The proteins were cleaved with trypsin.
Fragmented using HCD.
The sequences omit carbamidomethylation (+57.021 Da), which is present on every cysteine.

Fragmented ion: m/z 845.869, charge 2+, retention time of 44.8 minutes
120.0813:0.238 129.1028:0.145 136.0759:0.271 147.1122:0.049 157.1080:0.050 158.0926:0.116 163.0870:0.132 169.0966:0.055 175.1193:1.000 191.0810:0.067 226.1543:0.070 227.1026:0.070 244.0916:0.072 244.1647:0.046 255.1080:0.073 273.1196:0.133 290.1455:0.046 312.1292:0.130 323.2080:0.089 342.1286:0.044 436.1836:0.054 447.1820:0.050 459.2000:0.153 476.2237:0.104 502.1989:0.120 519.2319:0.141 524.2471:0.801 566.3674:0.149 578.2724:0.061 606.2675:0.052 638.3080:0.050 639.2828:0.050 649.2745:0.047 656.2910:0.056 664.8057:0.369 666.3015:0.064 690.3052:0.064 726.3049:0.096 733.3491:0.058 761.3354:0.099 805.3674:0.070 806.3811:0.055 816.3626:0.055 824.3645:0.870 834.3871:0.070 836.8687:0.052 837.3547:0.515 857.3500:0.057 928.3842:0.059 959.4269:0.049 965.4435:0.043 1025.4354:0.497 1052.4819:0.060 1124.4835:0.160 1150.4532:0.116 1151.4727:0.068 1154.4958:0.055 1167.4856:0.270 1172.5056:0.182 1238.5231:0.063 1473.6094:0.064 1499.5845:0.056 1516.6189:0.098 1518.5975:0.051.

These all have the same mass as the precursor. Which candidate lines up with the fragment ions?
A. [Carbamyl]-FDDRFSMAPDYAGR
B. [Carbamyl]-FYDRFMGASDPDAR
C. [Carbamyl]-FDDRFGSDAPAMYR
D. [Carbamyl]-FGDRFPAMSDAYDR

Choice D, [Carbamyl]-FGDRFPAMSDAYDR. In terms of matched b and y ions, the counts are 3 for A, 3 for B, 4 for C and 18 for D.

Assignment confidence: 0.99
Matched peaks:
mz,ion
120.08,immonium F
136.08,immonium Y
157.11,y1-H2O
158.09,y1-NH3
163.09,a1
169.10,PA internal
175.12,y1
191.08,b1
273.12,y2-NH3
290.15,y2
436.18,y3-NH3
476.22,GDRF internal
502.20,b4-NH3
519.23,b4
524.25,y4
638.31,a5
639.28,y5
649.27,b5-NH3
656.29,y11-NH3++
664.81,y11++
666.30,b5
726.30,y6
834.39,b7
836.87,precursor-H2O++
837.35,precursor-NH3++
857.35,y7
928.38,y8
965.44,b8
1025.44,y9
1150.45,b10-NH3
1154.50,y10-H2O
1167.49,b10
1172.51,y10
1238.52,b11
1499.58,b13-NH3
1516.62,b13